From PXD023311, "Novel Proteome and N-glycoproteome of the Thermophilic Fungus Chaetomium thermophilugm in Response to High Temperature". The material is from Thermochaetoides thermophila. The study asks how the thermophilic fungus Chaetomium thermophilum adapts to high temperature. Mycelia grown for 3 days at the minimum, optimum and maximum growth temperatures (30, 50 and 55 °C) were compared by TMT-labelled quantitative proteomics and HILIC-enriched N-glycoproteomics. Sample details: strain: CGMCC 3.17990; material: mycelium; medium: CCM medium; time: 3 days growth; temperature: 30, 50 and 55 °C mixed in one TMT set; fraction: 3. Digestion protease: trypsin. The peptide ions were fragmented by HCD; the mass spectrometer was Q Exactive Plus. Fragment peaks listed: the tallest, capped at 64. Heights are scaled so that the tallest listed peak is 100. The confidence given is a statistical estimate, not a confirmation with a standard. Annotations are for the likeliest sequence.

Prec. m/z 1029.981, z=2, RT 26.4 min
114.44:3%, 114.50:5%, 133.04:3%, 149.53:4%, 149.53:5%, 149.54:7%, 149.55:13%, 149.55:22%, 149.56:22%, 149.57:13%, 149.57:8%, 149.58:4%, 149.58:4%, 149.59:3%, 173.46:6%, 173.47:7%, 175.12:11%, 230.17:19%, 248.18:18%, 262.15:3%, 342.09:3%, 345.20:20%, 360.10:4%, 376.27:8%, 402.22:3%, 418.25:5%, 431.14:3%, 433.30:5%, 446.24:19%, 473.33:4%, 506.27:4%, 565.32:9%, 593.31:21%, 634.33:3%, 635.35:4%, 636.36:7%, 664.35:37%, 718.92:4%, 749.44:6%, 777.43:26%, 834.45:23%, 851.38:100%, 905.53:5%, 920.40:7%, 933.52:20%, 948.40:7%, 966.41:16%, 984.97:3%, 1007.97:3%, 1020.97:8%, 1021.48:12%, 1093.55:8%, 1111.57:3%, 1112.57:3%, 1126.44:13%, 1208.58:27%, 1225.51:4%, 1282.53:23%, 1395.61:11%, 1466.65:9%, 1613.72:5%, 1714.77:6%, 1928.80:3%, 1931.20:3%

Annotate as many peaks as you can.
  851.38 y7
  664.35 b4
  1208.58 b9
  777.43 b5
  1282.53 y11
  834.45 b6
  593.31 b3
  933.52 b7
  345.20 b1
  230.17 whole tag
  446.24 b2
  966.41 y8
  1126.44 y9
  1021.48 precursor-NH3++
  1395.61 y12
  175.12 y1
  1466.65 y13
  565.32 a3
  1020.97 precursor-H2O++
  1093.55 b8
  948.40 y8-H2O
  636.36 a4
  1714.77 y15
  749.44 a5
  1613.72 y14
  905.53 a7
  418.25 a2
  506.27 y4
  1225.51 y10
  634.33 y5
  133.04 C(cam) immonium
  262.15 y2

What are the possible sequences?
#1 (+229.16)-DTFALGVC(+57.02)N(+0.98)GC(+57.02)QMLSR (99%)

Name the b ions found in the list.
b1, b2, b3, b4, b5, b6, b7, b8 and b9.

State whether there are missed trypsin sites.
Zero.

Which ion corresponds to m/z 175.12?
The peak at m/z 175.12 is y1: the last residue (R), charge 1+.

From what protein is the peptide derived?
Phosphoribosylformylglycinamidine synthase (CTHT_0031290, G0S4K1, Chaetomium thermophilum), residues 1181 to 1196.